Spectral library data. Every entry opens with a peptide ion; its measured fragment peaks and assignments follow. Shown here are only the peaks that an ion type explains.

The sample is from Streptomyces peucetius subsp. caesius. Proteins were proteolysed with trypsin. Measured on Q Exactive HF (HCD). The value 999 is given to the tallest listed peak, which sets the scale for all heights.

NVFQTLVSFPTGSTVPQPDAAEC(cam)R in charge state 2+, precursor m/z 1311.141
186.1242	154	a2
212.1031	49	internal QT-18
213.0868	42	internal PD
214.1188	185	b2
215.1401	39	internal TL
230.1139	67	internal QT
247.1424	52	internal VF
276.1343	112	internal FQ
314.2069	45	internal TLV
325.1869	38	internal VPQ
335.1508	158	y2
359.1719	167	internal FQT-18
361.1879	126	b3
377.1837	97	internal FQT
464.1958	56	y3
476.2504	40	internal VFQT
489.2456	47	b4
535.2279	76	y4
572.2833	115	b5-18
573.2721	65	b5-17
590.2935	149	b5
606.2667	463	y5
685.3693	150	b6-18
686.3596	105	b6-17
703.3803	134	b6
784.4340	55	b7-18
785.4252	60	b7-17
802.4543	102	b7
818.3448	314	y7
871.4728	48	b8-18
872.4564	38	b8-17
1043.4580	999	y9
1142.5222	104	y10
1243.5630	70	y11
1330.6024	60	y12
1387.6061	69	y13
1488.6720	52	y14
1567.7053	89	y15-18
1585.7332	929	y15
1732.7959	176	y16
1819.8413	502	y17
1918.8983	181	y18
2031.9722	57	y19
Estimated probability: 0.99

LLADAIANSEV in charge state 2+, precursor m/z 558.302
84.0450	267	imm E-18
86.0970	999	imm L/I
87.0560	61	imm N
102.0554	486	imm E
118.0866	521	y1
199.1806	736	a2
227.1755	471	b2
229.1182	338	y2-18
255.1091	123	internal ANS-18
256.1659	62	internal AIA
258.1091	179	internal ADA
273.1193	87	internal ANS
298.2130	119	b3
300.1560	193	internal LAD
313.1133	99	internal NSE-18
316.1496	64	y3-18
331.1245	70	internal NSE
371.1928	394	internal LADA
413.2408	142	b4
456.2825	131	a5
466.2637	80	b5-18
484.2776	367	b5
569.3653	62	a6
597.3625	79	b6
Estimated probability: 0.99

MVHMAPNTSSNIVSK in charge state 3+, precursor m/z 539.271
129.1026	980	y1-18
130.0862	359	y1-17
147.1129	318	y1
203.1218	445	a2
216.1349	280	y2-18
234.1462	891	y2
315.1656	248	internal SNI
333.2135	524	y3
340.1439	234	internal HMA
368.1774	876	b3
499.2160	435	b4
514.7748	176	y10-18^2+
542.2575	261	a5
560.3450	224	y5
570.2507	999	b5
647.3721	644	y6
734.4137	595	y7
781.3406	203	b7
Estimated probability: 0.99